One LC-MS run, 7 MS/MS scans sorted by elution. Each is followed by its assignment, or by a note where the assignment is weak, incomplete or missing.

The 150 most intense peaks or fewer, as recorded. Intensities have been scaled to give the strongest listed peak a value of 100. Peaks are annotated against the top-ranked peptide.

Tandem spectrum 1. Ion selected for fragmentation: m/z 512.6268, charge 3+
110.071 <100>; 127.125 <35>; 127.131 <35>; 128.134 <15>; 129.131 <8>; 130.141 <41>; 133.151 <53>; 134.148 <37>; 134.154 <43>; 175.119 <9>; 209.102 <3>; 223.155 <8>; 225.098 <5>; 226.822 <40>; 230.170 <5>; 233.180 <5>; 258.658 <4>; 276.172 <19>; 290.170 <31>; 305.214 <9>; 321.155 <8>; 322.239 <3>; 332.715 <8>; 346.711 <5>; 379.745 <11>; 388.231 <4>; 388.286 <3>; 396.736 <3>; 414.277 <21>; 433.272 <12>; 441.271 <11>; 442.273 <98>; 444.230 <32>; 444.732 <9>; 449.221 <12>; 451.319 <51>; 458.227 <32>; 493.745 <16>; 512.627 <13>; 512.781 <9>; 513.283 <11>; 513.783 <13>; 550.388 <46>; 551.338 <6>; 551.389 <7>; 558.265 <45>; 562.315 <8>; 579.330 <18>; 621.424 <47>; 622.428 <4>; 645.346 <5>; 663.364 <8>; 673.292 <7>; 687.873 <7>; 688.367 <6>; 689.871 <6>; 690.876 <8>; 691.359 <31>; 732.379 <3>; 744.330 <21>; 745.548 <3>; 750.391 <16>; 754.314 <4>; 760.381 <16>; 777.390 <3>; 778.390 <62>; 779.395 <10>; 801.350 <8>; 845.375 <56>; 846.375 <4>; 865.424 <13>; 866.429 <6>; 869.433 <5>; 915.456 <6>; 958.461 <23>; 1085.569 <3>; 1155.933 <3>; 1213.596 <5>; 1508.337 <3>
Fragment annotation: 451.319 is y(1)+, 550.388 is y(2)+, 621.424 is y(3)+, 379.745 is y(4)++, 433.272 is b(1)+, 562.315 is b(2)+, 691.359 is b(3)+, 778.390 is b(4)+, 915.456 is b(5)+, 458.227 is b(5)++, 493.745 is b(6)++, 760.381 is b(4)-H2O+, 449.221 is b(5)-H2O++, 663.364 is a(3)+, 750.391 is a(4)+, 512.627 is precursor+++, 209.102 is int(HA), 225.098 is int(SH), 110.071 is imm(H), 305.214 is cleaved tag, 127.125 is tag reporter, 127.131 is tag reporter, 128.134 is tag reporter, 129.131 is tag reporter, 130.141 is tag reporter, 133.151 is tag reporter, 134.148 is tag reporter, 134.154 is tag reporter, 551.389 is y(2)+ isotope, 622.428 is y(3)+ isotope, 779.395 is b(4)+ isotope
Best match: [TMTpro]-QT[Formyl]ESHAVK[TMTpro], 0.80; else [TMTpro]-QTES[Formyl]HAVK[TMTpro], 0.05

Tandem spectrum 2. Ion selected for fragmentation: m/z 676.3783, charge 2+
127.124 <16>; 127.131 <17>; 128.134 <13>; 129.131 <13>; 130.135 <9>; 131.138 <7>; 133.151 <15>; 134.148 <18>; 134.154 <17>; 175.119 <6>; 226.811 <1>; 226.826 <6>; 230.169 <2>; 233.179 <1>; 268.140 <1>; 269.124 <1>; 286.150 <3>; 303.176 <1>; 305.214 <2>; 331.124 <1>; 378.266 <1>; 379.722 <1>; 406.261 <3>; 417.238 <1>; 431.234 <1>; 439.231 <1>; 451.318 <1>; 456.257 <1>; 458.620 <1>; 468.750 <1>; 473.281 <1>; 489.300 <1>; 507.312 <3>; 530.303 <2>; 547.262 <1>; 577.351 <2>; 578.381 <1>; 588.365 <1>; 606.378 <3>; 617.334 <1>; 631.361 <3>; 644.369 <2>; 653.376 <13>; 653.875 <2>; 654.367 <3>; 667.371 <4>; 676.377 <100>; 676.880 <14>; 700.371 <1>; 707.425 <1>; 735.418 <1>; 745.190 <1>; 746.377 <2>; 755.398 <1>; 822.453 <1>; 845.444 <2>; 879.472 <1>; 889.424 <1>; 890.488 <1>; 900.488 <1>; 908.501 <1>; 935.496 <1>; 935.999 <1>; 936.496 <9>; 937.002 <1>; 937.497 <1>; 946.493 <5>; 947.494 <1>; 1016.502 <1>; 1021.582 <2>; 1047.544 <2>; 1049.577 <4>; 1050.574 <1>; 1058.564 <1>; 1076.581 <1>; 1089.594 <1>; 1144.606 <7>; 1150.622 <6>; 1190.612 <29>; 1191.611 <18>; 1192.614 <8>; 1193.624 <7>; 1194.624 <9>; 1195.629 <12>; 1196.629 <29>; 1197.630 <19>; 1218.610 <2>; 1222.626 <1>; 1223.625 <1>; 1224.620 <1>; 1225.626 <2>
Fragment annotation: 175.119 is y(1)+, 303.176 is y(2)+, 473.281 is y(4)+, 530.303 is y(5)+, 617.334 is y(6)+, 746.377 is y(7)+, 845.444 is y(8)+, 946.493 is y(9)+, 406.261 is b(1)+, 507.312 is b(2)+, 606.378 is b(3)+, 735.418 is b(4)+, 822.453 is b(5)+, 879.472 is b(6)+, 936.496 is b(7)+, 1049.577 is b(8)+, 286.150 is y(2)-NH3+, 456.257 is y(4)-NH3+, 489.300 is b(2)-H2O+, 588.365 is b(3)-H2O+, 378.266 is a(1)+, 578.381 is a(3)+, 707.425 is a(4)+, 908.501 is a(7)+, 1021.582 is a(8)+, 667.371 is precursor-H2O++, 676.377 is precursor++, 331.124 is int(T[Formyl]SGG), 305.214 is cleaved tag, 127.124 is tag reporter, 127.131 is tag reporter, 128.134 is tag reporter, 129.131 is tag reporter, 130.135 is tag reporter, 131.138 is tag reporter, 133.151 is tag reporter, 134.148 is tag reporter, 134.154 is tag reporter, 676.880 is precursor++ isotope, 937.497 is b(7)+ isotope, 947.494 is y(9)+ isotope, 1050.574 is b(8)+ isotope
Best match: [TMTpro]-TTVT[Formyl]SGGLQR, 0.80; else [TMTpro]-TTVTS[Formyl]GGLQR, 0.05

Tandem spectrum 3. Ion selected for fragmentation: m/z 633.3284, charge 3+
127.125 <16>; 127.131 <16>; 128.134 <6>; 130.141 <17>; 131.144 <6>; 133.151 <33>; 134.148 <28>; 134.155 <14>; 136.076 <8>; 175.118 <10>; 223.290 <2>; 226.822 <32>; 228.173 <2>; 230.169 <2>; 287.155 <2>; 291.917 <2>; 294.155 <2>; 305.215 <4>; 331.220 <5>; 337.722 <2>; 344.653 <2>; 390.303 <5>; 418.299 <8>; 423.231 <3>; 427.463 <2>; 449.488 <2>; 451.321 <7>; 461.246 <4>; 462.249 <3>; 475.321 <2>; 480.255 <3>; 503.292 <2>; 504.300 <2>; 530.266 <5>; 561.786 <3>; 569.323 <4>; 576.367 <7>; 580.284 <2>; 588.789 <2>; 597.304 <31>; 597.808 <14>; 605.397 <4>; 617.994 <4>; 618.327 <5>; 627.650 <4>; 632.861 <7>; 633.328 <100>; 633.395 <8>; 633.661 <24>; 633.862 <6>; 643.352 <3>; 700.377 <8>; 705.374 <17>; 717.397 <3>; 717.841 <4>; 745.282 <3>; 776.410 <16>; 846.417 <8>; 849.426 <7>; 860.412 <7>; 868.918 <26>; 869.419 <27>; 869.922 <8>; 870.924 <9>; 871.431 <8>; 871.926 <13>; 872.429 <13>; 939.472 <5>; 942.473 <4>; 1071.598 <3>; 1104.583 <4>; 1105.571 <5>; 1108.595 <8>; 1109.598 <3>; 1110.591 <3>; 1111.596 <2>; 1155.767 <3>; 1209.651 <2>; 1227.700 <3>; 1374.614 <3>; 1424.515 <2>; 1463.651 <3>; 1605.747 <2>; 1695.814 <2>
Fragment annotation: 175.118 is y(1)+, 331.220 is y(2)+, 717.397 is y(6)+, 423.231 is y(7)++, 480.255 is y(8)++, 561.786 is y(9)++, 597.304 is y(10)++, 418.299 is b(1)+, 475.321 is b(2)+, 705.374 is b(4)+, 776.410 is b(5)+, 939.472 is b(6)+, 530.266 is y(4)-NH3+, 643.352 is y(5)-NH3+, 700.377 is y(6)-NH3+, 942.473 is y(8)-NH3+, 588.789 is y(10)-NH3++, 1463.651 is y(13)-NH3+, 390.303 is a(1)+, 627.650 is precursor-NH3+++, 633.328 is precursor+++, 136.076 is imm(Y), 305.215 is cleaved tag, 127.125 is tag reporter, 127.131 is tag reporter, 128.134 is tag reporter, 130.141 is tag reporter, 131.144 is tag reporter, 133.151 is tag reporter, 134.148 is tag reporter, 134.155 is tag reporter, 597.808 is y(10)++ isotope, 633.661 is precursor+++ isotope
Best match: [TMTpro]-IGS[Formyl]DAYNQGLSERR, 0.90
PTMs: a TMTpro tag on the N-terminus and formylation on S3

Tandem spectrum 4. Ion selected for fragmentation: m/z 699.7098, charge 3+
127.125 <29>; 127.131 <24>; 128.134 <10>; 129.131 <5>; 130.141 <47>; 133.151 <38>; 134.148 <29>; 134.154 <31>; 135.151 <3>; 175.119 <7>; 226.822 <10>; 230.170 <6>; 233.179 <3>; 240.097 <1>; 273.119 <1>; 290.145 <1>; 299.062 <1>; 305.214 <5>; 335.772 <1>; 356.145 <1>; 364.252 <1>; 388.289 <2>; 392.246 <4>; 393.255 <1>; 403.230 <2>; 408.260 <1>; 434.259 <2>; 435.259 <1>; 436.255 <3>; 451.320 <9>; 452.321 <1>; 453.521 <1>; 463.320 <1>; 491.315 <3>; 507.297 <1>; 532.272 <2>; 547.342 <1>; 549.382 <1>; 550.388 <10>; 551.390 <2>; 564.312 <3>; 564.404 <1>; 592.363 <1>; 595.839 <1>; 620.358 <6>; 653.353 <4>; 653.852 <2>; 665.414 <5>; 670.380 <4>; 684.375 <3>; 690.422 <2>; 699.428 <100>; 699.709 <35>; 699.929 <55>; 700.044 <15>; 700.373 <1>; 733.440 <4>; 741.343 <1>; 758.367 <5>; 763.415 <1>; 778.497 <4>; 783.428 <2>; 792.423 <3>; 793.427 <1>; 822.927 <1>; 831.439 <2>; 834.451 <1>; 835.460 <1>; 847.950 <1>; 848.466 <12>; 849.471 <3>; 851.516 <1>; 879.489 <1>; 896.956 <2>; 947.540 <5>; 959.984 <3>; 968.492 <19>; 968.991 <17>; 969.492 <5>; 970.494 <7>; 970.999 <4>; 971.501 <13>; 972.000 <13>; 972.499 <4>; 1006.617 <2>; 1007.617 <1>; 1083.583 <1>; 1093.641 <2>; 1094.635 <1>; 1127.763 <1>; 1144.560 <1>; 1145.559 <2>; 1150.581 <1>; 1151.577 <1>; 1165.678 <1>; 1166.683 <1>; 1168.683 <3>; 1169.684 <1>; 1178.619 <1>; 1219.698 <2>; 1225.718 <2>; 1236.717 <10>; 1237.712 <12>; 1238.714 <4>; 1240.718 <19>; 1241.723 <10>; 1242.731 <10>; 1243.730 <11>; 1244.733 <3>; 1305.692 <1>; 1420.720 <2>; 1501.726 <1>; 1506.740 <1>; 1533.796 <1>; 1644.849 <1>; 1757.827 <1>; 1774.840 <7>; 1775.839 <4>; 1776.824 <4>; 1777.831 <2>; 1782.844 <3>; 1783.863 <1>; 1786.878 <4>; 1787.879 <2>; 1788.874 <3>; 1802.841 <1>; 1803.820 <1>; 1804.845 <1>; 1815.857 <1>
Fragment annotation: 175.119 is y(1)+, 290.145 is y(2)+, 403.230 is y(3)+, 532.272 is y(4)+, 758.367 is y(6)+, 595.839 is y(7)++, 1305.692 is y(8)+, 653.353 is y(8)++, 1420.720 is y(9)+, 1533.796 is y(10)+, 831.439 is y(11)++, 436.255 is b(1)+, 564.312 is b(2)+, 792.423 is b(4)+, 670.380 is b(6)++, 783.428 is b(8)++, 847.950 is b(9)++, 273.119 is y(2)-NH3+, 741.343 is y(6)-NH3+, 1644.849 is y(11)-NH3+, 822.927 is y(11)-NH3++, 408.260 is a(1)+, 699.709 is precursor+++, 305.214 is cleaved tag, 127.125 is tag reporter, 127.131 is tag reporter, 128.134 is tag reporter, 129.131 is tag reporter, 130.141 is tag reporter, 133.151 is tag reporter, 134.148 is tag reporter, 134.154 is tag reporter, 135.151 is tag reporter, 653.852 is y(8)++ isotope, 700.044 is precursor+++ isotope, 700.373 is precursor+++ 2nd isotope, 793.427 is b(4)+ isotope
Best match: [TMTpro]-MQIDS[Formyl]K[TMTpro]PEELDR, 0.90
PTMs: a TMTpro tag on the N-terminus, formylation on S5 and a TMTpro tag on K6

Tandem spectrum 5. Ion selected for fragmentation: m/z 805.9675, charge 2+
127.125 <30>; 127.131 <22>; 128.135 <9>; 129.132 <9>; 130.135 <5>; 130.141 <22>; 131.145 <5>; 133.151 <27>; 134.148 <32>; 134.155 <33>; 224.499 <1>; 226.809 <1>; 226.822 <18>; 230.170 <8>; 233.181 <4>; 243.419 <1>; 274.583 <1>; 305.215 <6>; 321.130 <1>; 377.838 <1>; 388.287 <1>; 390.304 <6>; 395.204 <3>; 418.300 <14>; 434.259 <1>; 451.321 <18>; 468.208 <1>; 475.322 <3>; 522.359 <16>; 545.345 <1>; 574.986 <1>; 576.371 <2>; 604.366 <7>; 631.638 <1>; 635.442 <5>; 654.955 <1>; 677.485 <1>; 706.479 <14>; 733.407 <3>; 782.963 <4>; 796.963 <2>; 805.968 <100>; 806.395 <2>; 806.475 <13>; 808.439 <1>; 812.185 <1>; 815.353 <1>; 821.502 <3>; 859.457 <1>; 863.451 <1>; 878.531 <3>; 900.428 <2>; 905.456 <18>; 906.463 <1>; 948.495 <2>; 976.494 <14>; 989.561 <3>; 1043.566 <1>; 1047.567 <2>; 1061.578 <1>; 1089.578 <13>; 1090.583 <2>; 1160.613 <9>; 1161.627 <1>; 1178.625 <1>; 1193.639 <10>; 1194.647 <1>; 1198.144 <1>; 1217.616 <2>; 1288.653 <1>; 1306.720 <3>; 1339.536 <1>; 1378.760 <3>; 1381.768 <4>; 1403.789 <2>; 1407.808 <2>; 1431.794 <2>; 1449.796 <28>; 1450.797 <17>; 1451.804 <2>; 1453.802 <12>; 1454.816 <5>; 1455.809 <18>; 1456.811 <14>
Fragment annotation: 451.321 is y(1)+, 522.359 is y(2)+, 635.442 is y(3)+, 706.479 is y(4)+, 821.502 is y(5)+, 878.531 is y(6)+, 1193.639 is y(9)+, 418.300 is b(1)+, 475.322 is b(2)+, 604.366 is b(3)+, 733.407 is b(4)+, 905.456 is b(6)+, 976.494 is b(7)+, 1089.578 is b(8)+, 1160.613 is b(9)+, 989.561 is y(7)-H2O+, 390.304 is a(1)+, 576.371 is a(3)+, 948.495 is a(7)+, 1061.578 is a(8)+, 796.963 is precursor-H2O++, 805.968 is precursor++, 305.215 is cleaved tag, 127.125 is tag reporter, 127.131 is tag reporter, 128.135 is tag reporter, 129.132 is tag reporter, 130.135 is tag reporter, 130.141 is tag reporter, 131.145 is tag reporter, 133.151 is tag reporter, 134.148 is tag reporter, 134.155 is tag reporter, 806.475 is precursor++ isotope, 906.463 is b(6)+ isotope, 1090.583 is b(8)+ isotope, 1194.647 is y(9)+ isotope
Best match: [TMTpro]-LGET[Formyl]GDAIAK[TMTpro], 0.90
PTMs: a TMTpro tag on the N-terminus, formylation on T4 and a TMTpro tag on K10

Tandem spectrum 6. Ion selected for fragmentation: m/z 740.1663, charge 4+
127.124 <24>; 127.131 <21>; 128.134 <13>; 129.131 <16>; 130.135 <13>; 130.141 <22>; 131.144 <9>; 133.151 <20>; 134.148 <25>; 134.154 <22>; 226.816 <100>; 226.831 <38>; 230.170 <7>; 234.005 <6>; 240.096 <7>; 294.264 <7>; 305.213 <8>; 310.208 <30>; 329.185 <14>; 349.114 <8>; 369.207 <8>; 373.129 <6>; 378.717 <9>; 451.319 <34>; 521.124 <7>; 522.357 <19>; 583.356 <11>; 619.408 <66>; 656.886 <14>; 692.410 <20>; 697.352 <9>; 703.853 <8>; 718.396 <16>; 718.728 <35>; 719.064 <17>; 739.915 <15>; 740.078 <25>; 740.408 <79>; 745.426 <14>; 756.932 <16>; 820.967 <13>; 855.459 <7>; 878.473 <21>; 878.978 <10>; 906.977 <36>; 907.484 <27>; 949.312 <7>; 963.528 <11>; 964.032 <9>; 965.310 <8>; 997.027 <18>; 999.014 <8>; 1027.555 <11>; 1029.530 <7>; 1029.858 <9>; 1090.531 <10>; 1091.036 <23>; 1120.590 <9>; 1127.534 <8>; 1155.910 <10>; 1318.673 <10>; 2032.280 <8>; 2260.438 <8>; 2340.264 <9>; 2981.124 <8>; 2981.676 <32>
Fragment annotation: 451.319 is y(1)+, 522.357 is y(2)+, 619.408 is y(3)+, 310.208 is y(3)++, 583.356 is b(5)++, 656.886 is b(6)++, 692.410 is b(7)++, 756.932 is b(8)++, 820.967 is b(9)++, 878.473 is b(10)++, 906.977 is b(11)++, 963.528 is b(12)++, 1027.555 is b(13)++, 1120.590 is b(15)++, 305.213 is cleaved tag, 127.124 is tag reporter, 127.131 is tag reporter, 128.134 is tag reporter, 129.131 is tag reporter, 130.135 is tag reporter, 130.141 is tag reporter, 131.144 is tag reporter, 133.151 is tag reporter, 134.148 is tag reporter, 134.154 is tag reporter, 878.978 is b(10)++ isotope, 907.484 is b(11)++ isotope, 964.032 is b(12)++ isotope
Best match: [TMTpro]-LADK[TMTpro]EFAEQN[Deamidated]GLQEGVPAK[TMTpro], 0.98
PTMs: a TMTpro tag on the N-terminus, a TMTpro tag on K4, deamidation on N10 and a TMTpro tag on K19

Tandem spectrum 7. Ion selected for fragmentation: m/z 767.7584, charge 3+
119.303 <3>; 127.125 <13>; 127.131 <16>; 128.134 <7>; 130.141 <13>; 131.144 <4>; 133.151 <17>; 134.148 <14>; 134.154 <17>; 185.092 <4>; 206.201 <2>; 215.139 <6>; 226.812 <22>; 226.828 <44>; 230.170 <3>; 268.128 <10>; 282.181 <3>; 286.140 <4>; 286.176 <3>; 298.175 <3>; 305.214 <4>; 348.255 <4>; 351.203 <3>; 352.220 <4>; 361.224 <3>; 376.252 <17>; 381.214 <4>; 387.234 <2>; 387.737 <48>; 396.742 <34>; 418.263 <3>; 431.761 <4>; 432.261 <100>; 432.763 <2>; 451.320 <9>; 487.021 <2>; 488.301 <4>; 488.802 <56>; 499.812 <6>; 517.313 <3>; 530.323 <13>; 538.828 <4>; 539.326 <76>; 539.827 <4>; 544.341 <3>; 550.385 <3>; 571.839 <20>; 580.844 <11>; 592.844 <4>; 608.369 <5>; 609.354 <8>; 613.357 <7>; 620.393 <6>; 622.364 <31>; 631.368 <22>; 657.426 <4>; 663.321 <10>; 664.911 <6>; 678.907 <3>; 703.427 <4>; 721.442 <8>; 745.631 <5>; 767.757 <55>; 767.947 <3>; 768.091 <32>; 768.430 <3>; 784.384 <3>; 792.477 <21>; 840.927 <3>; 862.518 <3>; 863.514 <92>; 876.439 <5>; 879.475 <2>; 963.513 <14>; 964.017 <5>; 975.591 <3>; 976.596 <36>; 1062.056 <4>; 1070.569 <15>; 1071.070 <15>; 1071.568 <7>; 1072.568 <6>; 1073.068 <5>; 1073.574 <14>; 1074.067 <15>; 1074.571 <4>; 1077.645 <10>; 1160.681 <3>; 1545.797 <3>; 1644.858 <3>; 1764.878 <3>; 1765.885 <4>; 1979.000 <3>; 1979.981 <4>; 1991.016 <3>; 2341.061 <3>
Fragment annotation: 451.320 is y(1)+, 550.385 is y(2)+, 499.812 is y(6)++, 592.844 is y(8)++, 1644.858 is y(12)+, 879.475 is y(13)++, 963.513 is y(15)++, 376.252 is b(1)+, 544.341 is b(3)+, 657.426 is b(4)+, 348.255 is a(1)+, 767.757 is precursor+++, 305.214 is cleaved tag, 127.125 is tag reporter, 127.131 is tag reporter, 128.134 is tag reporter, 130.141 is tag reporter, 131.144 is tag reporter, 133.151 is tag reporter, 134.148 is tag reporter, 134.154 is tag reporter, 768.091 is precursor+++ isotope, 768.430 is precursor+++ 2nd isotope, 964.017 is y(15)++ isotope
Best match: [TMTpro]-APAIVMDDADLELAVK[TMTpro] + a sodium ion in place of a proton (+21.982 Da) (site open), 0.40

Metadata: The enzyme used for digestion was trypsin. The measurements were made on Orbitrap Fusion Lumos.